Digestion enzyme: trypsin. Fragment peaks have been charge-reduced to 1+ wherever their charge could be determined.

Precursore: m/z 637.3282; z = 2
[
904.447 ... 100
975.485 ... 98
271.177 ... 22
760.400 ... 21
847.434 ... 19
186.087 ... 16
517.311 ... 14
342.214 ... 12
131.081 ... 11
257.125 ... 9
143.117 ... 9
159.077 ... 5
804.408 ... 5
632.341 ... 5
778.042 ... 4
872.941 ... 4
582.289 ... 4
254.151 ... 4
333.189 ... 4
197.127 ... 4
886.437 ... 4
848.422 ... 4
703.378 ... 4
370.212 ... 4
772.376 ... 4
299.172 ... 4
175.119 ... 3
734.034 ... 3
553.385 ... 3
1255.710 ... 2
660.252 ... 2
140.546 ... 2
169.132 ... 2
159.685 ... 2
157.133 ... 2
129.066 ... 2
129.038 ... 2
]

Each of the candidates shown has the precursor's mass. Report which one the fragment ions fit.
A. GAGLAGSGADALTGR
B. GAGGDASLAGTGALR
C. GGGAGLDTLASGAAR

Best fit: A
How many b and y ions does each candidate match? 13 for A, 4 for B and 1 for C.

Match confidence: 99%
Labelled peaks:
- 129.07: b2
- 131.08: TG-CO internal
- 159.08: TG internal
- 175.12: y1
- 186.09: b3
- 271.18: a4
- 299.17: b4
- 333.19: y3
- 342.21: a5
- 370.21: b5
- 517.31: y5
- 632.34: y6
- 703.38: y7
- 760.40: y8
- 847.43: y9
- 886.44: y10-H2O
- 904.45: y10
- 975.49: y11